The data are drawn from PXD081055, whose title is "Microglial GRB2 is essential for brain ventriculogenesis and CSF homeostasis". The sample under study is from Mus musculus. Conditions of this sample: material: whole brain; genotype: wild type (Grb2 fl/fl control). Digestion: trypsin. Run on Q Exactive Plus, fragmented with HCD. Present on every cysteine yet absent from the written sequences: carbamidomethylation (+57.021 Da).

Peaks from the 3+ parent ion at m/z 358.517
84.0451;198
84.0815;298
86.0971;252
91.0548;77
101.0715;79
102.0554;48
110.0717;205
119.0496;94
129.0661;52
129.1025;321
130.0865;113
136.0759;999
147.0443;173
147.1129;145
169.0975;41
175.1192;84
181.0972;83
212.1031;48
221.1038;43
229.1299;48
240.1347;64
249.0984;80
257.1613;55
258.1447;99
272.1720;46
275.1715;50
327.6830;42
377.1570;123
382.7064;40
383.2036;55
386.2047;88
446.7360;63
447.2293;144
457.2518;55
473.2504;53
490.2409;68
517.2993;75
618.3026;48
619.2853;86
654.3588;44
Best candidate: YQQHLEQK
Probability: 99%
PTMs: none
Calculated monoisotopic mass: 1072.5302 Da
Explained intensity: 70%
Cleavages seen: 4 of 7
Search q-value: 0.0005
Source protein: WD repeat-containing protein 47 (Wdr47, Q8CGF6)
Protein's organism: Mus musculus
Measured neutral mass: 1072.529 Da
Order not shown by the fragments: Y1-Q3, L5-E6
Fragment matches:
84.0451;198 "Imm-E-H2O"
84.0815;298 "Imm-K-NH3"
86.0971;252 "Imm-L/I"
91.0548;77 "?"
101.0715;79 "Imm-Q"
102.0554;48 "Imm-E"
110.0717;205 "Imm-H"
119.0496;94 "?"
129.0661;52 "?"
129.1025;321 "y(1)-H2O"
130.0865;113 "y(1)-NH3"
136.0759;999 "Imm-Y"
147.0443;173 "?"
147.1129;145 "y(1)"
169.0975;41 "?"
175.1192;84 "?"
181.0972;83 "?"
212.1031;48 "?"
221.1038;43 "?"
229.1299;48 "?"
240.1347;64 "?"
249.0984;80 "?"
257.1613;55 "y(2)-H2O"
258.1447;99 "y(2)-NH3"
272.1720;46 "?"
275.1715;50 "y(2)"
327.6830;42 "y(5)^2+"
377.1570;123 "?"
382.7064;40 "y(6)-H2O^2+"
383.2036;55 "?"
386.2047;88 "y(3)-H2O"
446.7360;63 "y(7)-H2O^2+"
447.2293;144 "y(7)-NH3^2+"
457.2518;55 "?"
473.2504;53 "?"
490.2409;68 "?"
517.2993;75 "y(4)"
618.3026;48 "?"
619.2853;86 "?"
654.3588;44 "y(5)"